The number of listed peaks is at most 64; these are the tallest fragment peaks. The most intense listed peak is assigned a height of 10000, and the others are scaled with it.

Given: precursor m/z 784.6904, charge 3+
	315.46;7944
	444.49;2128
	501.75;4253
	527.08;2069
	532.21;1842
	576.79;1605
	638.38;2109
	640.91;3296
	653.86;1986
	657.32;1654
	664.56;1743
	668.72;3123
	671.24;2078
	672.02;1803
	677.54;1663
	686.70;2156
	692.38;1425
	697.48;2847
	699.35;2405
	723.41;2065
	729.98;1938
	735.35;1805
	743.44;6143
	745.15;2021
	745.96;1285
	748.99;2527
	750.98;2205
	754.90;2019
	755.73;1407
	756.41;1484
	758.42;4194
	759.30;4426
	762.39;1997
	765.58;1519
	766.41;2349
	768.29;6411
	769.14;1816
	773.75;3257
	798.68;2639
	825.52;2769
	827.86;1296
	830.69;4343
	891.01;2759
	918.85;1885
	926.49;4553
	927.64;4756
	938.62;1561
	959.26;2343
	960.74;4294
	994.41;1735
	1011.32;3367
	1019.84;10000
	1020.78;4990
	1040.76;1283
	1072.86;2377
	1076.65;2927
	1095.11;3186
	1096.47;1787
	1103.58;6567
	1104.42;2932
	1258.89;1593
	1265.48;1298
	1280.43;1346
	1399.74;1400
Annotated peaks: nothing assigned
ID: unassigned
Neutral mass: 2351.049 Da

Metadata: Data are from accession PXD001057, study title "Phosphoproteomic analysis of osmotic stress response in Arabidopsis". The sample was taken from Arabidopsis thaliana. Sample details: strain: Columbia-0; genotype: wild type; time: 10 d growth, 5 min treatment; medium: modified Murashige and Skoog liquid medium with 1% sucrose; extract: soluble fraction, phosphopeptides enriched by TiO2; fraction: SCX fraction 6. Data were collected on LTQ Orbitrap. MS2 resolution: low (0.5 m/z tolerance).